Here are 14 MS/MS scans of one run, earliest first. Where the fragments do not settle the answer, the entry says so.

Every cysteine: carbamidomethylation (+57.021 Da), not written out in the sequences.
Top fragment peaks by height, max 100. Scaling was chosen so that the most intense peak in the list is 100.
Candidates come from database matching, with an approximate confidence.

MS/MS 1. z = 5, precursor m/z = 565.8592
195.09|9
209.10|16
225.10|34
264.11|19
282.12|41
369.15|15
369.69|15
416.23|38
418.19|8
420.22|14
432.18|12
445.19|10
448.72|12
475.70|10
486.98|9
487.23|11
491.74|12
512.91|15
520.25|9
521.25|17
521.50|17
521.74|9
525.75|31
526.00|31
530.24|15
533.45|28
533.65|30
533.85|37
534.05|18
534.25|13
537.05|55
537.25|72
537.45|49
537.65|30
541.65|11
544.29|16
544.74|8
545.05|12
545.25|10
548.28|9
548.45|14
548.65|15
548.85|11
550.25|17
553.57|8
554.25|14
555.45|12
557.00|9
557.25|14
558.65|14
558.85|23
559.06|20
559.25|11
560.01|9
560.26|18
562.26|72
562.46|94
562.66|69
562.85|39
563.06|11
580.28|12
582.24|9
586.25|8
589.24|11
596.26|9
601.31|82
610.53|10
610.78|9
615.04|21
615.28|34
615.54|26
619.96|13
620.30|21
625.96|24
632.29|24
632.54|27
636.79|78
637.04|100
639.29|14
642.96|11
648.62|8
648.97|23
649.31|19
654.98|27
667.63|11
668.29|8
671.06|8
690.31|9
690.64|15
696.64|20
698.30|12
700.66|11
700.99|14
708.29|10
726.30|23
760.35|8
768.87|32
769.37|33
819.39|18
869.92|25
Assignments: 562.46 = prec-NH3^5; 601.31 = y6; 562.26 = prec-H2O^5; 537.25 = y25^5 M+1; 562.66 = prec-NH3^5 M+1; 537.05 = y25^5; 537.45 = y25^5 M+2; 282.12 = b3; 562.85 = prec-NH3^5 M+2; 416.23 = y4; 769.37 = y15^2 M+1; 768.87 = y15^2; 537.65 = y25^5 M+3; 654.98 = y19^3; 869.92 = y17^2; 625.96 = y18^3; 726.30 = b7; 696.64 = b20^3; 264.11 = b3-H2O; 819.39 = y16^2; 544.29 = y5; 548.65 = y26^5 M+1; 369.69 = y7^2; 369.15 = b4; 512.91 = y15^3; 548.45 = y26^5; 580.28 = y17^3; 698.30 = a7; 448.72 = y9^2; 432.18 = b8^2; 548.85 = y26^5 M+2; 667.63 = b19^3; 589.24 = b6; 563.06 = prec-NH3^5 M+3; 700.66 = y20^3; 445.19 = int(HSGY); 475.70 = b9^2; 708.29 = b7-H2O; 760.35 = y15-NH3^2
Interpretation: SGHSGYHHSHTTPQGRSDASHGQSGPR [0.99]

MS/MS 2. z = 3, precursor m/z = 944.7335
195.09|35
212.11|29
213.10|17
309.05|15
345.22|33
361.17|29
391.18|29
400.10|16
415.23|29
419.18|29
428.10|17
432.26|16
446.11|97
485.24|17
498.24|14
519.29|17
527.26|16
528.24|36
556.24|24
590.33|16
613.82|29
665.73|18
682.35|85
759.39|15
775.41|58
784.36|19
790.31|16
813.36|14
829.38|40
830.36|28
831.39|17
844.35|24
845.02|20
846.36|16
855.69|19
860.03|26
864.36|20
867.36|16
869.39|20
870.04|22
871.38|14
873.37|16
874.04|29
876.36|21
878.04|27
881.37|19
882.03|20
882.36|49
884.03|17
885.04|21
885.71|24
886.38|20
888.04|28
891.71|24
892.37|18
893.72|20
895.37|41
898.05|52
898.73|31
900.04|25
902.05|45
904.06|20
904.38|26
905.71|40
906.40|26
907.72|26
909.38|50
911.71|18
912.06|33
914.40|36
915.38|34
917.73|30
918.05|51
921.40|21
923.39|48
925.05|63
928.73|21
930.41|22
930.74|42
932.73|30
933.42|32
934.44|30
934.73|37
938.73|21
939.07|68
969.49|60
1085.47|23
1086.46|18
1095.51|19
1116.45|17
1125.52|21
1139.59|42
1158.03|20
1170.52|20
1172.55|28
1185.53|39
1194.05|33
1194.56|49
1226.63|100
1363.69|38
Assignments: none made
Interpretation: no confident match

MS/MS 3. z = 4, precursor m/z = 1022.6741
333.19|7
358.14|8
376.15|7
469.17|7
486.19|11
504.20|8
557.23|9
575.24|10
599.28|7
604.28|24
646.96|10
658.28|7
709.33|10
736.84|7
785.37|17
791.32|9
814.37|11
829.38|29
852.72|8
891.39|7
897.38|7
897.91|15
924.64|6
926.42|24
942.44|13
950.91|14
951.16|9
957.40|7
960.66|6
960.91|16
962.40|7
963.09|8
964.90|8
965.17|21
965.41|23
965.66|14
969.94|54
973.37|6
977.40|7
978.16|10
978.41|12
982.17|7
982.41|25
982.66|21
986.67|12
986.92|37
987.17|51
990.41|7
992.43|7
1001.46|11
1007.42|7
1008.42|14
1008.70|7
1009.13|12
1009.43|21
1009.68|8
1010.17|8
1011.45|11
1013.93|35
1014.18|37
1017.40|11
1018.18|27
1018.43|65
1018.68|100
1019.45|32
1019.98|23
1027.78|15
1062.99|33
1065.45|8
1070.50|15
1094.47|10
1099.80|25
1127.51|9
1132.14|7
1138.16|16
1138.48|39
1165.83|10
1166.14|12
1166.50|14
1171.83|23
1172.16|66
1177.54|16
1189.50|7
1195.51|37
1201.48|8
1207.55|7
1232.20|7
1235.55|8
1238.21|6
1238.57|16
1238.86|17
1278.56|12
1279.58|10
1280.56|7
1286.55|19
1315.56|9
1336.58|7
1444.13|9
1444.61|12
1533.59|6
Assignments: 1018.68 = prec-NH3^4 M+1; 1172.16 = y33^3 M+1; 1018.43 = prec-NH3^4; 969.94 = y18^2; 987.17 = y38^4 M+2; 1195.51 = y34^3; 986.92 = y38^4 M+1; 1062.99 = y20^2; 829.38 = y15^2; 1018.18 = prec-H2O^4; 1099.80 = y31^3; 926.42 = y17^2; 604.28 = y10^2; 1171.83 = y33^3; 785.37 = y22^3; 1177.54 = y22^2; 1138.16 = y32^3; 1027.78 = y29^3; 1070.50 = y9; 897.91 = y16^2; 1008.42 = y39^4; 942.44 = y8; 1278.56 = y24^2; 986.67 = y38^4; 486.19 = b6-H2O; 814.37 = y7; 575.24 = b7; 646.96 = y18^3; 1444.13 = y27^2; 557.23 = b7-H2O; 791.32 = b9; 852.72 = y24^3; 963.09 = y27^3; 358.14 = b5-H2O; 964.90 = y37^4; 504.20 = b6; 1201.48 = b13; 333.19 = y3; 1207.55 = y10; 658.28 = b8-H2O; 376.15 = b5; 469.17 = int(HSED); 736.84 = y13^2; 1238.21 = y35^3; 973.37 = b20-H2O^2
Interpretation: GSSGSQATDSEGHSEDSDTQSVSGHGQAGHHQQSHQESAR [0.90]

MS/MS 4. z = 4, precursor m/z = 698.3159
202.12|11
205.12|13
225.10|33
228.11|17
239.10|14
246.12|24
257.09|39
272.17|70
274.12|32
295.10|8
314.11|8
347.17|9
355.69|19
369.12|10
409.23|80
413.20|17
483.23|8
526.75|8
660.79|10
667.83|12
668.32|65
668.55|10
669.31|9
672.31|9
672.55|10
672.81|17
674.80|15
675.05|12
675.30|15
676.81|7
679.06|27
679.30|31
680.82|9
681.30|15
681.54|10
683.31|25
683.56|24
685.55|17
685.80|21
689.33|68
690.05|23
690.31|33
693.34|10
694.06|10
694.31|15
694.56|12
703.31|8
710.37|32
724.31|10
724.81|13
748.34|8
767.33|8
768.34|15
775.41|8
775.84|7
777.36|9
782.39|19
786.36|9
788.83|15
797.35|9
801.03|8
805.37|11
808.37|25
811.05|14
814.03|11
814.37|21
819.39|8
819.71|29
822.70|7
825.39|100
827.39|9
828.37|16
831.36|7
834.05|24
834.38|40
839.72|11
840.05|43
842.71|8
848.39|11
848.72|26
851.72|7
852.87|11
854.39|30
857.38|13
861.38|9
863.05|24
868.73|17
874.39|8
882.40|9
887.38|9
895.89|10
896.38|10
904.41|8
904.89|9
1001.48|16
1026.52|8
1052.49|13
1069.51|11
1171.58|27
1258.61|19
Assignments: none made
Interpretation: not identified

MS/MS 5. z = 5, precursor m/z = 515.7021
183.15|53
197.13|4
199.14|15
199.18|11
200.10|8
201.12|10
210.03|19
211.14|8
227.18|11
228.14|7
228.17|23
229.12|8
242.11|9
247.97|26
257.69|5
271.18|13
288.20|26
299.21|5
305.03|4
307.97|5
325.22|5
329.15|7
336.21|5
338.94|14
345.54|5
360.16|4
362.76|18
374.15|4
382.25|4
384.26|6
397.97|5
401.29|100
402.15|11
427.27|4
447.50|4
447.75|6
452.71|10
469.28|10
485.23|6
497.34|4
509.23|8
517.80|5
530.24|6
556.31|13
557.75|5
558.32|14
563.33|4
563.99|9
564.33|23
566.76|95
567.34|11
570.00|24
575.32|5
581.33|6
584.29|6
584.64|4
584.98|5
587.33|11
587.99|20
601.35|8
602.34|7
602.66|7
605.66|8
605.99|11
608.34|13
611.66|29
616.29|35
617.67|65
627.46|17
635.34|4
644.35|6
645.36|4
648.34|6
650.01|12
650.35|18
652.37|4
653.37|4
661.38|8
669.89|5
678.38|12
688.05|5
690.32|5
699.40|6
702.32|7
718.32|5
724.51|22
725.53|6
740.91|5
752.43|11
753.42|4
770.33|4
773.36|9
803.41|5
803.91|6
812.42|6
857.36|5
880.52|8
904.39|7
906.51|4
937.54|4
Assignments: 401.29 = y3; 617.67 = b18^3; 288.20 = y2; 228.17 = b2; 564.33 = b17^3; 724.51 = y6; 650.35 = b19^3 M+1; 362.76 = y6^2; 627.46 = y5; 271.18 = y2-NH3; 556.31 = b5; 650.01 = b19^3; 752.43 = b7; 402.15 = int(PGSC); 567.34 = b11^2; 469.28 = b9^2; 242.11 = int(PGS); 661.38 = b13^2; 211.14 = b2-NH3; 880.52 = b8; 602.34 = b12-NH3^2; 329.15 = int(AQE); 384.26 = y3-NH3; 257.69 = y4^2; 299.21 = b3; 517.80 = b10^2; 325.22 = int(PVK); 345.54 = b10^3; 653.37 = b6; 563.33 = y10^2; 497.34 = y4-NH3; 652.37 = b13-H2O^2; 635.34 = b6-H2O; 382.25 = int(PVKG); 427.27 = b4; 937.54 = b9
Interpretation: VKAQEPVKGPVSTKPGSCPIILIR [0.99]

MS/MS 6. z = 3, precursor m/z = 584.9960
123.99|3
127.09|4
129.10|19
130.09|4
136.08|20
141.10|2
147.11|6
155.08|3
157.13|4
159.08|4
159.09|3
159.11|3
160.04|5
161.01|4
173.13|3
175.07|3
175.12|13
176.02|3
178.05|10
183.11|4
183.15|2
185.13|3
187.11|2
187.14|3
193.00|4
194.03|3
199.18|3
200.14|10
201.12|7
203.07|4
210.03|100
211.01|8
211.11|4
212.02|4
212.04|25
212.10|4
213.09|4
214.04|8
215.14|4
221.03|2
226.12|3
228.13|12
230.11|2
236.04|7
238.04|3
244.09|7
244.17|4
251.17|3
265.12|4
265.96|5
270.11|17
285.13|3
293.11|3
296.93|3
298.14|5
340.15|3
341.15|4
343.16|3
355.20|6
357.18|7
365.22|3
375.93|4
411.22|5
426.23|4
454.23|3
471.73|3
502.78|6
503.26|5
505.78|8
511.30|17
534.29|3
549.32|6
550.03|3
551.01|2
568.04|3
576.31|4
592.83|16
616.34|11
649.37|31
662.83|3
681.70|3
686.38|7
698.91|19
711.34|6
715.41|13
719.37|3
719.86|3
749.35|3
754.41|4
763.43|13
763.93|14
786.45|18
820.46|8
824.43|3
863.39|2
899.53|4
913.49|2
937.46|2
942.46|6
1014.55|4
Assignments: 649.37 = y11^2; 136.08 = imm Y; 698.91 = y12^2; 511.30 = y9^2; 592.83 = y10^2; 763.93 = y13^2 M+1; 763.43 = y13^2; 175.12 = y1; 228.13 = b2; 200.14 = a2; 820.46 = y14^2; 357.18 = b3; 502.78 = y9-NH3^2; 211.11 = b2-NH3; 754.41 = b13^2; 343.16 = int(NEV); 340.15 = b3-NH3
Interpretation: LNEVLYPPLRPSQAR [0.95]

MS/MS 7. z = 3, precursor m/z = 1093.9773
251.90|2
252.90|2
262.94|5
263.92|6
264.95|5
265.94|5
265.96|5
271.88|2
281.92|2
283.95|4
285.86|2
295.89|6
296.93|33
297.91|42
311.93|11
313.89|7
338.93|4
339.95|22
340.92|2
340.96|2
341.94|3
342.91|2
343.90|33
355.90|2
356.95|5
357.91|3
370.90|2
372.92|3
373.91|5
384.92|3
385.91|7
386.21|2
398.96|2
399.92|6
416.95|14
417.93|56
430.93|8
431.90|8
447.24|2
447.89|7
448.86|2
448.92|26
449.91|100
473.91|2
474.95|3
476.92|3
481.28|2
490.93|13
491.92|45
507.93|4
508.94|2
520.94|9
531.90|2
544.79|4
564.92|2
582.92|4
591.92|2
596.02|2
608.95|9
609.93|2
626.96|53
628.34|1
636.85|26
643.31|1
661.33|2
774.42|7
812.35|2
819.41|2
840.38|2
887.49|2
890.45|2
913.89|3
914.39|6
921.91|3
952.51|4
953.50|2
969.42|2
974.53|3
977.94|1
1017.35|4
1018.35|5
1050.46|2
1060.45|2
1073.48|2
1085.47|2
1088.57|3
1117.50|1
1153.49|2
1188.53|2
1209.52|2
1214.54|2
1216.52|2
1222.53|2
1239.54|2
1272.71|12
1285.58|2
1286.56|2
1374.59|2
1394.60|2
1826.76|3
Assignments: none made
Interpretation: no peptide assigned

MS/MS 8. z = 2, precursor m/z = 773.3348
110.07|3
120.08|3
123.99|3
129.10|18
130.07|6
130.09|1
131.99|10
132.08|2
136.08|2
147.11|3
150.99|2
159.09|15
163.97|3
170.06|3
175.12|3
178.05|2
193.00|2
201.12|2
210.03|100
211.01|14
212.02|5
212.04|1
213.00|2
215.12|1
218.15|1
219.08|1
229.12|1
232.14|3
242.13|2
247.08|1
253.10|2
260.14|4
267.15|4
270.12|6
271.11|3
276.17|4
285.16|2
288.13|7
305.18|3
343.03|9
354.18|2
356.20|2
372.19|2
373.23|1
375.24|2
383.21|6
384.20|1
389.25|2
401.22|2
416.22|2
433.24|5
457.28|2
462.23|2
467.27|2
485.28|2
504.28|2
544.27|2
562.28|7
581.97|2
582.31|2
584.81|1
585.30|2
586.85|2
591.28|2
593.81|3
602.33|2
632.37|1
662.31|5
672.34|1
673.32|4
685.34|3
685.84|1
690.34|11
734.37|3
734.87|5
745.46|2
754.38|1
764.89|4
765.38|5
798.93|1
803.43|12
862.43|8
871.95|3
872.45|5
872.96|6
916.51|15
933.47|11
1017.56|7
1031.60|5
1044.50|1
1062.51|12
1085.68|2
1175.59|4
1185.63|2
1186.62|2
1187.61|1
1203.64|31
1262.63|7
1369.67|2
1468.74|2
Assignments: none made
Interpretation: unidentified

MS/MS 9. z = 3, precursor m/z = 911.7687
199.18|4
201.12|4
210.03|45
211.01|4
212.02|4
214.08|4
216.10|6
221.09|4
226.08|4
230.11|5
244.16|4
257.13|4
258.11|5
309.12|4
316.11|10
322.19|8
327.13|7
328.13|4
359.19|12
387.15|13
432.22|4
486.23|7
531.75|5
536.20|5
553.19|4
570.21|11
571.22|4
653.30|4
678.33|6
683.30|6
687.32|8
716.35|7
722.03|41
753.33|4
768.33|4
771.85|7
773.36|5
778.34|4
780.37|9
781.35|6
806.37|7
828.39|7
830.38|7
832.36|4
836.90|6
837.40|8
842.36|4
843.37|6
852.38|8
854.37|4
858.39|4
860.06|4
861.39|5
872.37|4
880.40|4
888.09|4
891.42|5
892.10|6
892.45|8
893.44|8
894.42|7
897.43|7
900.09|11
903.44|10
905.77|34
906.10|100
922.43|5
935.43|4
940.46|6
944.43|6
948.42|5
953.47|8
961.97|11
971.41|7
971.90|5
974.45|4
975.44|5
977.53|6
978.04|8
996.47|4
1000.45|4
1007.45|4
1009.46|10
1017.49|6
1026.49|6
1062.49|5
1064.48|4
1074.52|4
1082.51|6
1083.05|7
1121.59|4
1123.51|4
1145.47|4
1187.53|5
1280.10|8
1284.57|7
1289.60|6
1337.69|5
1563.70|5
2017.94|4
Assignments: 906.10 = prec-NH3^3; 905.77 = prec-H2O^3; 387.15 = int(EQE); 359.19 = y5^2; 961.97 = y15^2; 570.21 = b5; 780.37 = y12^2; 1280.10 = b21^2; 893.44 = y14^2; 687.32 = y10^2; 953.47 = y15-NH3^2; 837.40 = y13^2 M+1; 327.13 = b3; 486.23 = y7-NH3^2; 828.39 = y13-NH3^2; 771.85 = y12-NH3^2; 683.30 = b6; 678.33 = y10-H2O^2; 836.90 = y13^2; 1017.49 = y16-NH3^2; 948.42 = b8; 1000.45 = b17-NH3^2; 553.19 = b5-NH3; 309.12 = b3-H2O; 432.22 = y3
Interpretation: (pyro)-QSQQDLQHLLGEQQERDREQER [0.99]

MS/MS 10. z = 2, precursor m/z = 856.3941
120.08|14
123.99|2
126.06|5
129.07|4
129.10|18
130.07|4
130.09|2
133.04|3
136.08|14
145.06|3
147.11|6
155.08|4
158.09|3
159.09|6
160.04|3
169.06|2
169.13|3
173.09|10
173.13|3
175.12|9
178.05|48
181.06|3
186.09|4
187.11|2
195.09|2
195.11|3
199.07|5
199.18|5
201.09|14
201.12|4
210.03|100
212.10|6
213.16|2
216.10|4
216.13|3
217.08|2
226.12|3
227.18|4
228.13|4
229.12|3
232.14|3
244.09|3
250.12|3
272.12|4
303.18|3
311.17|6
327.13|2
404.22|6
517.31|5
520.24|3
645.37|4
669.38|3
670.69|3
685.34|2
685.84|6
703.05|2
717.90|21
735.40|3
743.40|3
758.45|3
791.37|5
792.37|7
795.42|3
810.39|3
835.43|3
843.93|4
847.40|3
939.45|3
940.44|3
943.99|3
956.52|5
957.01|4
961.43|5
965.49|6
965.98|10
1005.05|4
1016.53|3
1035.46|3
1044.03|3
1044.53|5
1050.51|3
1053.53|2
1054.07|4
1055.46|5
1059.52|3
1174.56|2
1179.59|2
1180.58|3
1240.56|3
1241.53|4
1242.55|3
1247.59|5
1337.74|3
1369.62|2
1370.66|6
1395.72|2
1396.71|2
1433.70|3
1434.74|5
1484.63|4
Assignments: none made
Interpretation: none found

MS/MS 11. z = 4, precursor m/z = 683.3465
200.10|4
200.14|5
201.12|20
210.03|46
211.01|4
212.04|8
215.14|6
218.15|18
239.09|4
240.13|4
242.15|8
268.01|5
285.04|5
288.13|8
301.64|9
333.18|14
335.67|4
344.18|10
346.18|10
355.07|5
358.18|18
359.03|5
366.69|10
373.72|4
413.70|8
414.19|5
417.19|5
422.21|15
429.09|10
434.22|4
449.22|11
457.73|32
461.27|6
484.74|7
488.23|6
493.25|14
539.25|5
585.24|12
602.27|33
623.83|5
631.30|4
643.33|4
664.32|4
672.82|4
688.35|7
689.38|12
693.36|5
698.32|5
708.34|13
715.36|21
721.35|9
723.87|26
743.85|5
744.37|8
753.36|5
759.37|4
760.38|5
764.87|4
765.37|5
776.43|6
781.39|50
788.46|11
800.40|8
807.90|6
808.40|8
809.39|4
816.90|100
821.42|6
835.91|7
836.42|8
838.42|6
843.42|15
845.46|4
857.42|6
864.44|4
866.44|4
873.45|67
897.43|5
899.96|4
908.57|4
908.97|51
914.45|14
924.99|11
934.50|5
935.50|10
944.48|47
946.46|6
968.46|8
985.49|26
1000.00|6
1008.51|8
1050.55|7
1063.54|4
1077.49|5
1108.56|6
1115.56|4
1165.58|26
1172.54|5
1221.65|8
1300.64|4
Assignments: 816.90 = b15^2; 873.45 = b16^2; 908.97 = b17^2; 457.73 = y7^2; 985.49 = y8; 715.36 = y12-H2O^2; 201.12 = a2; 843.42 = y15-H2O^2; 914.45 = y7; 493.25 = y8^2; 449.22 = y7-NH3^2; 968.46 = y8-NH3; 800.40 = b7; 808.40 = b15-NH3^2; 744.37 = y13-NH3^2; 484.74 = y8-NH3^2; 807.90 = b15-H2O^2; 897.43 = y7-NH3; 240.13 = b4^2; 899.96 = b17-H2O^2; 864.44 = b16-H2O^2
Interpretation: DLLHFSSQVAQGMAFLASKNCIHR [0.55]; or other [0.45]

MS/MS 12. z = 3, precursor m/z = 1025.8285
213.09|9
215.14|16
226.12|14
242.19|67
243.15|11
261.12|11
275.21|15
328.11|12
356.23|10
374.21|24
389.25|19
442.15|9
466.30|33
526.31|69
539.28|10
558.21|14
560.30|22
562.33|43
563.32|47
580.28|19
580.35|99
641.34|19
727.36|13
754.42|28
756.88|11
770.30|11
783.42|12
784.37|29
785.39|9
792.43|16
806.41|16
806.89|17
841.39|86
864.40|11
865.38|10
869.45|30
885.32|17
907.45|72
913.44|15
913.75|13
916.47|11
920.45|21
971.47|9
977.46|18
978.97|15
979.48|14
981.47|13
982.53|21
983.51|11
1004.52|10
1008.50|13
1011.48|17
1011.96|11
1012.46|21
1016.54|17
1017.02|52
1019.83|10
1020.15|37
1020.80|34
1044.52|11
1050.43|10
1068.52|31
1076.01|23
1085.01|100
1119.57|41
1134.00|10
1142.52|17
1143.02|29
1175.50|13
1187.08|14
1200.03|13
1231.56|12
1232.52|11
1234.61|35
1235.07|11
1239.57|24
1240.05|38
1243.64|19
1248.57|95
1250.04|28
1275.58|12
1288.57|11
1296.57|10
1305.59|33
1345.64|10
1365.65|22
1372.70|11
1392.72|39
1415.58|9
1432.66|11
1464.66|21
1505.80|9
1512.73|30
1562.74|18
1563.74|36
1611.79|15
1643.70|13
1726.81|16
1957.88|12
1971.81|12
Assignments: 1085.01 = y18^2; 580.35 = b5; 1248.57 = y21^2; 907.45 = b8; 526.31 = y4; 242.19 = int(LK); 563.32 = b5-NH3; 562.33 = b5-H2O; 1119.57 = y9; 1240.05 = y21-NH3^2; 1020.15 = prec-NH3^3; 1563.74 = b14; 1234.61 = y10; 466.30 = b4; 1305.59 = y22^2; 869.45 = y7; 1512.73 = y12; 1143.02 = y19^2 M+1; 754.42 = y6; 1239.57 = y21-H2O^2; 1076.01 = y18-H2O^2; 1365.65 = y11; 560.30 = y9^2; 1464.66 = b13; 982.53 = y8; 641.34 = y5; 389.25 = y3; 1142.52 = y19^2; 792.43 = b7; 806.41 = y13^2; 1726.81 = y14; 1611.79 = y13; 913.44 = y15^2; 275.21 = y2; 978.97 = y16^2; 1200.03 = y20^2; 1275.58 = b22^2; 328.11 = int(PDD); 243.15 = int(KN); 756.88 = y12^2; 1296.57 = y22-H2O^2; 1004.52 = b9; 1019.83 = prec-H2O^3; 1134.00 = y19-NH3^2; 356.23 = int(LKN); 442.15 = int(NPDD); 213.09 = int(PD)
Interpretation: (pyro)-QILKNPDDPDMVDVFMDHLDIDHNKK [0.99]

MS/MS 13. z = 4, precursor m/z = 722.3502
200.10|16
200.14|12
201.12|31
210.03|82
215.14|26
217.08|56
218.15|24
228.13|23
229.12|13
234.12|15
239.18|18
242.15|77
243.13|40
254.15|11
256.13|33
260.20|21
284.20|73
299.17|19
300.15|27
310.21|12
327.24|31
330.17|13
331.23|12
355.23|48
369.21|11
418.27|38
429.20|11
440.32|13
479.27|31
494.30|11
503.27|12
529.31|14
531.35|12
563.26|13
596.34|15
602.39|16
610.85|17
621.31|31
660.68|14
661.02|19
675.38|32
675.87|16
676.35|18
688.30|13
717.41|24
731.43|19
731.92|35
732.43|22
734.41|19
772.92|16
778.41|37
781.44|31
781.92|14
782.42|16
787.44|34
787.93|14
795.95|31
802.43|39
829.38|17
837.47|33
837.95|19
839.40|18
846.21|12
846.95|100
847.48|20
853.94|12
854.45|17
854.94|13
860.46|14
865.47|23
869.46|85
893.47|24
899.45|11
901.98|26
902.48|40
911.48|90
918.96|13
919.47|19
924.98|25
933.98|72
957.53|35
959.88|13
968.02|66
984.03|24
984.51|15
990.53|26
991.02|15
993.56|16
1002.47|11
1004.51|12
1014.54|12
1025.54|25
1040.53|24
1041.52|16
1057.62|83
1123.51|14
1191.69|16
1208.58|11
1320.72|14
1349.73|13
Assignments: none made
Interpretation: not identified
Seems to contain ions of: ADLEM(ox)QIENLKEELAYLK (3+), giving 260.20 = y2; 300.15 = b3; 429.20 = b4; 494.30 = y4; 865.47 = y7; 993.56 = y8; 1349.73 = y11

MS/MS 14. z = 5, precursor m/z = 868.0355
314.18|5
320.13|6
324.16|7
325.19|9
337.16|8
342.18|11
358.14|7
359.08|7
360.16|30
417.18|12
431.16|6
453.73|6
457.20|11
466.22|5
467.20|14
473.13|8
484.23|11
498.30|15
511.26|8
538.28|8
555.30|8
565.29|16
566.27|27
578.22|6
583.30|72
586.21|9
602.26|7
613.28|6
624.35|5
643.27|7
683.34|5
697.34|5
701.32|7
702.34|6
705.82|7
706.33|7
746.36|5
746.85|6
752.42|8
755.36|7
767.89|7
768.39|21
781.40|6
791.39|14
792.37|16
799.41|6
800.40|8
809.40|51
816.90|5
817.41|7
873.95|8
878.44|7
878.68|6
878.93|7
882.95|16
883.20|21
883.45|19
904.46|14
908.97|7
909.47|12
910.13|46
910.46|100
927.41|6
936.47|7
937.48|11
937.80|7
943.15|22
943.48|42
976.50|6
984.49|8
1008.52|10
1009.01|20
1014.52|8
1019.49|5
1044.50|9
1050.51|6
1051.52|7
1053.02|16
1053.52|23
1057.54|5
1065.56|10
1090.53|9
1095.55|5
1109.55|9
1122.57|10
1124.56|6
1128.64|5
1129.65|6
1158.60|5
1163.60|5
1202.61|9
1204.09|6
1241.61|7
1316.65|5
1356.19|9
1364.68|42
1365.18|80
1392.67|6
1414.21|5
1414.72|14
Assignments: 910.46 = y22^3 M+1; 1365.18 = y22^2 M+1; 583.30 = b5; 809.40 = b7; 910.13 = y22^3; 1364.68 = y22^2; 943.48 = y23^3 M+1; 360.16 = int(PFD); 566.27 = b5-NH3; 1053.52 = b9; 943.15 = y23^3; 565.29 = b5-H2O; 1053.02 = y17^2; 792.37 = b7-NH3; 498.30 = y4; 467.20 = b4-NH3; 791.39 = b7-H2O; 417.18 = int(PFDG); 484.23 = b4; 457.20 = int(NDLN); 342.18 = int(GANV); 1356.19 = y22-NH3^2; 1109.55 = y18^2; 1044.50 = y17-NH3^2; 1202.61 = y19^2; 325.19 = int(PNL); 984.49 = y16^2; 337.16 = b3; 555.30 = a5; 324.16 = int(PEP); 602.26 = int(PFDGAN); 936.47 = y7; 755.36 = b14^2; 706.33 = b13^2 M+1; 1051.52 = b19-NH3^2; 705.82 = b13^2; 358.14 = int(DGAN); 781.40 = y6-H2O; 613.28 = b11^2; 799.41 = y6; 1050.51 = y8; 453.73 = b8^2; 320.13 = b3-NH3; 702.34 = y17^3; 1392.67 = y11; 746.85 = b14-NH3^2; 466.22 = b4-H2O; 624.35 = int(PNLWL); 1414.21 = y23^2; 746.36 = b14-H2O^2; 1163.60 = y9
Interpretation: QHAFVPEPFDGANVVPNLWLHSFEVINDLNHWDHITK [0.99]

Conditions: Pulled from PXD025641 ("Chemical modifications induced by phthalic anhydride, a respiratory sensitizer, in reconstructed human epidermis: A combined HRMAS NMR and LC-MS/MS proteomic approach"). Taxonomy: Homo sapiens. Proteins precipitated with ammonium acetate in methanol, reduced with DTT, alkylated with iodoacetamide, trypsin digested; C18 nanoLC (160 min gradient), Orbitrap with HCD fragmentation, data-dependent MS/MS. Proteins were subjected to digestion with trypsin. Source instrument: Q Exactive HF.